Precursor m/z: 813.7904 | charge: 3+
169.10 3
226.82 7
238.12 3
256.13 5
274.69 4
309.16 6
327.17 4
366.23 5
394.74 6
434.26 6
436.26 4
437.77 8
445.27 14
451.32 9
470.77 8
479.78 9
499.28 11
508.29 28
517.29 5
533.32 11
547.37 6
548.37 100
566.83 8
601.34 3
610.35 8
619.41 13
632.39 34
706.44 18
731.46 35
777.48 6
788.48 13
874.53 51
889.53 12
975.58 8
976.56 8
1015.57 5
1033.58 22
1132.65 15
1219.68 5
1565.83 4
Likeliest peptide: [+304.2071]-EVVVGTSGVSSSATPASAPK[+304.2071] (0.99)
Mass error: -0.8 ppm
Backbone bonds with an ion: 17 of 19
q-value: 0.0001
Organism: Bdellovibrio bacteriovorus
Neutral mass: 2438.349 Da
Fragment ions: internal PA at 169.10, internal PAS-H2O at 238.12, internal PAS at 256.13, y2 2+ at 274.69, internal PASA at 327.17, b1 at 434.26, y6 2+ at 437.77, y1 at 451.32, y7-NH3 2+ at 479.78, b2 at 533.32, y2 at 548.37, y3 at 619.41, b3 at 632.39, y4 at 706.44, b4 at 731.46, y5 at 777.48, b5 at 788.48, y6 at 874.53, b6 at 889.53, y7 at 975.58, b7 at 976.56, b8-H2O at 1015.57, b8 at 1033.58, b9 at 1132.65, b10 at 1219.68, b14 at 1565.83

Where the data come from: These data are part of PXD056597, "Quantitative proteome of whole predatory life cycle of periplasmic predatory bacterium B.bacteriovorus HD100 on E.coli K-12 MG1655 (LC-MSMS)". Biological source: Bdellovibrio bacteriovorus HD100. Conditions of this sample: strain: HD100 and K-12 MG1655; material: cell pellet; genotype: wild type; medium: Ca/HEPES buffer. Protease: trypsin. Run on Orbitrap Fusion Lumos.